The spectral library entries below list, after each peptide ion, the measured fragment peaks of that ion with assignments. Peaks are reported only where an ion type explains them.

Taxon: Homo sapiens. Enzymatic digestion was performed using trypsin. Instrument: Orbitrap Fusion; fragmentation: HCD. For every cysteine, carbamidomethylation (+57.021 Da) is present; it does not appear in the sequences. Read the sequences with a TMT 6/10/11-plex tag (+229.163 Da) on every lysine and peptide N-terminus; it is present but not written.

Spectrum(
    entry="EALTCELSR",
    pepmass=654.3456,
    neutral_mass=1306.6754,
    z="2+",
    mz=[102.0548, 112.0868, 133.0428, 158.0920, 175.1188, 230.1700, 245.1237, 331.2171, 358.2084, 359.2122, 375.2347, 402.2540, 430.2496, 543.3344, 626.3697, 644.3824, 645.3348, 647.2816, 765.3577, 776.4127, 804.4140, 878.4390, 905.4564, 933.4535, 949.4770, 1046.5398],
    intensity=[10, 7, 10, 15, 62, 100, 17, 17, 8, 42, 26, 6, 19, 23, 7, 25, 30, 6, 23, 8, 24, 22, 16, 75, 51, 22],
    assignment=["E immonium", "R-NH3 immonium", "C(cam) immonium", "y1-NH3", "y1", "tag ion", "y2-NH3", "a1", "y3-NH3", "b1", "y3", "a2", "b2", "b3", "b4-H2O", "b4", "prec-H2O 2+", "y5-NH3", "y6", "a5", "b5", "y7", "a6", "b6", "y8", "b7"]
)
Confidence: very strong

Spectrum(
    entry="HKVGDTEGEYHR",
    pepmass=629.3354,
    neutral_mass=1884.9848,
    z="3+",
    mz=[110.0709, 175.1190, 230.1702, 295.1474, 362.7466, 412.2799, 475.2402, 498.3041, 623.3307, 706.3809, 760.3880, 760.8845, 787.9138, 1063.4386, 1162.5055, 1574.8331],
    intensity=[57, 100, 77, 18, 37, 16, 27, 87, 42, 51, 18, 19, 45, 25, 17, 24],
    assignment=["H immonium", "y1", "tag ion", "y2-NH3", "b2 2+", "b3 2+", "y3", "b5 2+", "prec-H2O 3+", "b9 2+", "y11 2+", "y11 2+ M+1", "b10 2+", "y9", "y10", "b10"]
)
Confidence: very strong